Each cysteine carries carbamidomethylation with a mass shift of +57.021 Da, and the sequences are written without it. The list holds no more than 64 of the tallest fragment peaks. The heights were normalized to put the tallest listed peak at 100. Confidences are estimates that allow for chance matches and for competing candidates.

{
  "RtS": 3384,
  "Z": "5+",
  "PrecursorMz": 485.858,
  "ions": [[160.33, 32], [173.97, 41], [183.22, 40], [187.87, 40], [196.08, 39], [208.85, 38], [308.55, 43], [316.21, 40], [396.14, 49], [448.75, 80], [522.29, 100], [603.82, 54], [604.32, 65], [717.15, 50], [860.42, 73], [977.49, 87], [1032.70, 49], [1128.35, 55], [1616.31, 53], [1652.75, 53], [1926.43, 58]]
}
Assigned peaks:
mz,ion
448.75,y8++
522.29,y9++
603.82,y10++
604.32,y10++ 13C
860.42,b8-H2O
977.49,b9
Top candidate: SSFREGLTVLEYFINTHGARK, probability 60%

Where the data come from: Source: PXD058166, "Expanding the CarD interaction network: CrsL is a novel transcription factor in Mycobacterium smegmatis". Sample organism: Mycolicibacterium smegmatis. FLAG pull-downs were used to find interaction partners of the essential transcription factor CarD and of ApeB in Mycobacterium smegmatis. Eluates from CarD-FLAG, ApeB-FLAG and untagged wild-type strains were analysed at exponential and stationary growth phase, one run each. Experimental condition: material: cells; genotype: CarD-FLAG; treatment: anhydrotetracycline induction; dose: 1 ng/mL anhydrotetracycline; time: stationary phase (24 h); medium: Middlebrook 7H9 with 0.2% glycerol and 0.05% Tween 80; extract: anti-FLAG immunoprecipitation eluate. Protein digestion was performed with trypsin. The mass spectrometer used was Orbitrap Fusion Lumos, with HCD as the fragmentation method.